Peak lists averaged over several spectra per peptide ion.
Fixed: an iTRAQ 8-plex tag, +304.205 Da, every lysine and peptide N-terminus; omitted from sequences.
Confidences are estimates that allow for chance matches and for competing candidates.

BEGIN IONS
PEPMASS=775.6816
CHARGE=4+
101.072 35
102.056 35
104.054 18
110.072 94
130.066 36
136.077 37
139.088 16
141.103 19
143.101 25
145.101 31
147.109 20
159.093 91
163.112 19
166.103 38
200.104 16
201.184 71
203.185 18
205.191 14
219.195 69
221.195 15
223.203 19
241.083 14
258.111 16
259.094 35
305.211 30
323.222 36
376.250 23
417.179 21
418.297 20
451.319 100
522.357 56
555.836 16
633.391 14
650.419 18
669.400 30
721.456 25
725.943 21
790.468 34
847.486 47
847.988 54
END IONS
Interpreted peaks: 101.072 (Imm-Q), 102.056 (Imm-E), 110.072 (Imm-H), 159.093 (Imm-W), 200.104 (AQ internal), 241.083 (EE-H2O internal), 258.111 (QE internal), 259.094 (EE internal), 305.211 (intact tag), 376.250 (b1), 451.319 (y1), 522.357 (y2), 555.836 (b8^2), 633.391 (y3-NH3), 650.419 (y3), 669.400 (b10^2), 721.456 (y4), 725.943 (b11^2), 790.468 (b12^2), 847.486 (b13^2), 847.988 (b13^2+i)
Peptide: ALLTNVHGLNLENWQEELAQAK (strong, 90%)
Molecular formula: C124[13C]14H223N37[15N]2O41
Share of listed intensity explained: 60%
Taxon: Escherichia coli
Order not shown by the fragments: L2-G8, L9-N10, W14-L18

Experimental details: The sample was taken from Escherichia coli. Fragmented using HCD.